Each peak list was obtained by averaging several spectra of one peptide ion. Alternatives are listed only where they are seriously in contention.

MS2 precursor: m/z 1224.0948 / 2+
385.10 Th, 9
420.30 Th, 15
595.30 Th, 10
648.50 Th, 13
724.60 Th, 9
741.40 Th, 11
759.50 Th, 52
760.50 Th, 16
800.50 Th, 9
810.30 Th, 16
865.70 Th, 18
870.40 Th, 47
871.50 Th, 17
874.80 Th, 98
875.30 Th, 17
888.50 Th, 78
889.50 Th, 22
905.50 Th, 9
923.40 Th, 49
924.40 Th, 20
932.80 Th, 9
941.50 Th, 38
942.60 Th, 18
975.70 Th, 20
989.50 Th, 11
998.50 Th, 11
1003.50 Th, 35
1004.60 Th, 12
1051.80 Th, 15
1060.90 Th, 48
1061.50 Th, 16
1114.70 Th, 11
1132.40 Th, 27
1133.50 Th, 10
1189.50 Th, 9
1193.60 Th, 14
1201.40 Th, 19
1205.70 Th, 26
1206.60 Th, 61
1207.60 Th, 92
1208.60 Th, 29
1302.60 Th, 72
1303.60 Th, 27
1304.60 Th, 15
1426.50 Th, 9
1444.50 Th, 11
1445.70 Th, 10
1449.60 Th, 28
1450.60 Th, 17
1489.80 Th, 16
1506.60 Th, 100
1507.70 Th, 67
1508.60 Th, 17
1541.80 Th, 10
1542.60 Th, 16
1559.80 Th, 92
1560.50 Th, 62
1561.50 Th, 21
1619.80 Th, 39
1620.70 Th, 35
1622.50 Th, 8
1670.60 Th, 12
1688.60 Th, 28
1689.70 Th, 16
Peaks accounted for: 385.10: b_4 | 420.30: y_4 | 741.40: y_7-H2O | 759.50: y_7 | 760.50: y_7 iso1 | 800.50: a_8 | 810.30: b_8-H2O | 874.80: y_16++ | 888.50: y_8 | 889.50: y_8 iso1 | 923.40: b_9-H2O | 941.50: b_9 | 942.60: b_9 iso1 | 975.70: y_18++ | 998.50: b_10 | 1003.50: y_9 | 1004.60: y_9 iso1 | 1060.90: y_20++ | 1132.40: y_10 | 1133.50: y_10 iso1 | 1302.60: y_12 | 1303.60: y_12 iso1 | 1444.50: b_14 | 1445.70: b_14 iso1 | 1449.60: y_13 | 1450.60: y_13 iso1 | 1506.60: y_14 | 1507.70: y_14 iso1 | 1541.80: b_15-H2O | 1542.60: b_15-NH3 | 1559.80: b_15 | 1619.80: y_15 | 1620.70: y_15 iso1 | 1670.60: b_16-H2O | 1688.60: b_16 | 1689.70: b_16 iso1
Match: Q[Gln->pyro-Glu]SEGLSDKLGFGLEDEPLETATK (confidence 99%)
Molecular formula: C106H167N25O41 | Theoretical neutral mass: 2446.1751 Da | Share of listed intensity explained: 66% | Bond coverage: 13 of 22 | Protein: Erlin-2 (Erlin2, B5DEH2) | Residues: 315-337 | Protein's organism: Rattus norvegicus | Order not shown by the fragments: Q1-E3, S6-D7, G12-L13, P17-E19, T20-K23

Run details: Source species: Rattus norvegicus. MS2 fragmentation method: CID. Fragment tolerance: 0.5 m/z.